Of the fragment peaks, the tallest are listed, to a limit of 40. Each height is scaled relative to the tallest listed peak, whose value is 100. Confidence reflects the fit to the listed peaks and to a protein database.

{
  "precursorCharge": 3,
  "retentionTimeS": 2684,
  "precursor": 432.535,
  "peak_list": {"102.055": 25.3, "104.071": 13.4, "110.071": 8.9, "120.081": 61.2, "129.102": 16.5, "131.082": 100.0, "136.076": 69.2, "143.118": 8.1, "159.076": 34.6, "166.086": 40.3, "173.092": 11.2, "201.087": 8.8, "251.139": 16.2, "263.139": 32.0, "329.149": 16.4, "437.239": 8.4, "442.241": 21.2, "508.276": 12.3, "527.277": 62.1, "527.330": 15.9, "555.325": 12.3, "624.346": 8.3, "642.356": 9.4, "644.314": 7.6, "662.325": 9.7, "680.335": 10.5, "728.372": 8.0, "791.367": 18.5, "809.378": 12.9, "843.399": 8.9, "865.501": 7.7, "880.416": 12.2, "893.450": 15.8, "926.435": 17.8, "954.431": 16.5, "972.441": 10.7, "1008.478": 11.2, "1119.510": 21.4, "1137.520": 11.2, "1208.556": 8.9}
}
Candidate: SAEDGLKHEYF, 0.99
PTMs: none
Explained intensity: 54%
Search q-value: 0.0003
Neutral mass: 1294.583 Da
Stretches of unproven order: G5-E9
Peaks accounted for: y1 (166.09) | y2 (329.15) | y7 (893.45) | y8 (1008.48) | y9 (1137.52) | y10 (1208.56) | b2 (159.08) | y9-H2O (1119.51) | a2 (131.08) | internal-AE-CO (173.09) | internal-AE (201.09) | immonium E (102.06) | immonium H (110.07) | immonium F (120.08) | immonium Y (136.08)

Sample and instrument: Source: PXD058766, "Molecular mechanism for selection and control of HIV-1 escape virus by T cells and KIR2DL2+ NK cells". Species listed for the study: Homo sapiens and Human immunodeficiency virus 1. Sample conditions: strain: CD4.221-C*12:02; material: B lymphoblastoid cells; treatment: HIV-1 NL4-3 PolV472A infection; genotype: virus Pol V472A mutant; time: 3 days post infection; extract: HLA class I peptides (W6/32 immunoprecipitation); fraction: even fraction pool. Keep in mind that nobody digested this sample with a protease before measuring it. The instrument was Q Exactive HF.